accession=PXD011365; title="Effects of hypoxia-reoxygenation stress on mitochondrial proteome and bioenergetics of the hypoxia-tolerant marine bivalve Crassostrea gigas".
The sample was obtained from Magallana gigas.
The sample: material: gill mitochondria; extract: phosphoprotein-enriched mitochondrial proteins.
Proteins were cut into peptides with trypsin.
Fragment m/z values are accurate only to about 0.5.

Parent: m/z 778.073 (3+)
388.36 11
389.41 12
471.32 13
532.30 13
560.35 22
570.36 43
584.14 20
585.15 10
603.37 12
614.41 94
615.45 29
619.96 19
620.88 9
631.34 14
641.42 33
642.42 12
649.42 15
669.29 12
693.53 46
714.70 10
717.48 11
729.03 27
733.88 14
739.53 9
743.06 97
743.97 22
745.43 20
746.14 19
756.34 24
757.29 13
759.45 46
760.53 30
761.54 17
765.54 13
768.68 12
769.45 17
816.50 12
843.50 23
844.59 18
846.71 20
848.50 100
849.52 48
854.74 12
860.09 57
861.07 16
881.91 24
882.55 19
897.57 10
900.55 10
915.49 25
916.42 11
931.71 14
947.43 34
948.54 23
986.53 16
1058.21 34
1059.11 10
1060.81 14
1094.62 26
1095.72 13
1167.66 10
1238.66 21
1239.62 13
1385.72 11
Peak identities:
388.36: y4
614.41: y6 +PE
389.41: y7^2 +Y
848.50: y8 +A
947.43: y9 +V
1094.62: y10 +F
745.43: y15^2
846.71: y17^2 +DS
881.91: y18^2 +A
931.71: y19^2 +V
1060.81: y21^2 +EE
471.32: b4
570.36: b5 +V
641.42: b6 +A
756.34: b7 +D
843.50: b8 +S
900.55: b9 +G
1167.66: b12 +PGL
1238.66: b13 +A
619.96: b13^2
1385.72: b14 +F
693.53: b14^2
743.06: b15^2 +V
860.09: b17^2 +AY
1058.21: b21^2
759.45: y7-H2O
733.88: b15-H2O^2
769.45: b16-H2O^2
615.45: y6 iso1
642.42: b6 iso1
757.29: b7 iso1
849.52: y8 iso1
948.54: y9 iso1
1095.72: y10 iso1
1239.62: b13 iso1
Candidates:
#1 LVEEVADSGPGLAFVAYPEGIAK (confidence 99%)
Molecular formula: C107H166N24O34; Theoretical neutral mass: 2331.1998 Da; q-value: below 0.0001; Neutral mass: 2331.197 Da; Residues the ladder does not order: L1-V2, P10-L12, P18-E19, G20-I21, A22-K23